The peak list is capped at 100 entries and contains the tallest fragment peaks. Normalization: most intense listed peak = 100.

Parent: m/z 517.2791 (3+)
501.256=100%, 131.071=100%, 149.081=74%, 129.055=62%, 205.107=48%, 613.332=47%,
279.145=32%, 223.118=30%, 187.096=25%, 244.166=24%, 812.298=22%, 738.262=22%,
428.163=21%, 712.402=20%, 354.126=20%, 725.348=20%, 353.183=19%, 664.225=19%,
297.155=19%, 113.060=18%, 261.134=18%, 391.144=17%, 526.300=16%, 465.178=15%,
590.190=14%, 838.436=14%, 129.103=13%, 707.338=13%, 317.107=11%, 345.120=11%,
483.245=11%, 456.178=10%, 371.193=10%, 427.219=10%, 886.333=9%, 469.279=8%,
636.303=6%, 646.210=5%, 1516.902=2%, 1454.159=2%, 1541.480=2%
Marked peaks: 244.166 -> y(2), 469.279 -> y(4), 526.300 -> y(5), 613.332 -> y(6), 712.402 -> y(7), 725.348 -> b(7), 838.436 -> b(8), 129.103 -> y(1)-H2O, 636.303 -> b(6)-H2O, 707.338 -> b(7)-H2O
Possible peptides:
- TPQPETAIVSGPQPK | 90%
Molecular formula: C68H112N18O23; Mass error: +0.5 ppm; Matched intensity: 19%; Bonds covered: 6 of 14; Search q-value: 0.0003; Source protein: 40S ribosomal protein S11 (PF3D7_0516200, A0A5K1K925); Position in protein: 8-22; Organism: Plasmodium falciparum; Order not shown by the fragments: T1-A7, P12-Q13, P14-K15

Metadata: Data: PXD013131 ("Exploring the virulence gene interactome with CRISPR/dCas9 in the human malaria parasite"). Sample species: Plasmodium falciparum 3D7. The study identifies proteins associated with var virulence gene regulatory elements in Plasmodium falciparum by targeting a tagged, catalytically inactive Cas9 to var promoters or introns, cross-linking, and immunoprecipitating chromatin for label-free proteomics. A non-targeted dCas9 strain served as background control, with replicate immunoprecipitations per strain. The sample: strain: 3D7. Digest: trypsin. Instrument = Q Exactive HF-X; fragmentation = HCD.